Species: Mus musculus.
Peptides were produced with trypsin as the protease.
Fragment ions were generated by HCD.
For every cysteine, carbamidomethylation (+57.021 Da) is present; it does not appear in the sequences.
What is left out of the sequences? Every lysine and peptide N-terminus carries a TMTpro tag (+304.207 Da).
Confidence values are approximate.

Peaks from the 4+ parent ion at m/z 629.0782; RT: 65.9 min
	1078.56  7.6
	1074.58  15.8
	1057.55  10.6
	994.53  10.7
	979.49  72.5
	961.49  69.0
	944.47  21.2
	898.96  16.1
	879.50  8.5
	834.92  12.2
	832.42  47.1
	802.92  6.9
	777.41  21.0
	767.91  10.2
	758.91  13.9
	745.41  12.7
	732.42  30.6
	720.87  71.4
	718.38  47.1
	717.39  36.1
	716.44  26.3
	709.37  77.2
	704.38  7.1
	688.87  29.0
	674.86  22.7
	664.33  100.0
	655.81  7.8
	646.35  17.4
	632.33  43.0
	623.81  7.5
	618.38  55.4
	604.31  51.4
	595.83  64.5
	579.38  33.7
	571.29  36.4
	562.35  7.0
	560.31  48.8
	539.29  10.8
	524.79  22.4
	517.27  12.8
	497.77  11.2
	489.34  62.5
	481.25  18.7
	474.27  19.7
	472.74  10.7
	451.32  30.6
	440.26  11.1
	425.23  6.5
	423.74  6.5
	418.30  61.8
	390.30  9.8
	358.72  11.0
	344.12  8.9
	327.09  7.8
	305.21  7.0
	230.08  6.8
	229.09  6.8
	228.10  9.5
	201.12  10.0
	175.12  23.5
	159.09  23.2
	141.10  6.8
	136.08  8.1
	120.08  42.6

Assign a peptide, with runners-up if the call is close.
RGTGGVDTAATGSVFDISNLDR [99%]

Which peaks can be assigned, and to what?
Imm-F = 120.08, y1+ = 175.12, internal IS = 201.12, intact tag = 305.21, b7++ = 474.27, y4+ = 517.27, b8++ = 524.79, b9++ = 560.31, b10++ = 595.83, y5+ = 604.31, b11++ = 646.35, b12++ = 674.86, b13-H2O++ = 709.37, y6+ = 717.39, b13++ = 718.38, b14-H2O++ = 758.91, b14++ = 767.91, y7+ = 832.42, b16++ = 898.96, y8+ = 979.49, y9+ = 1078.56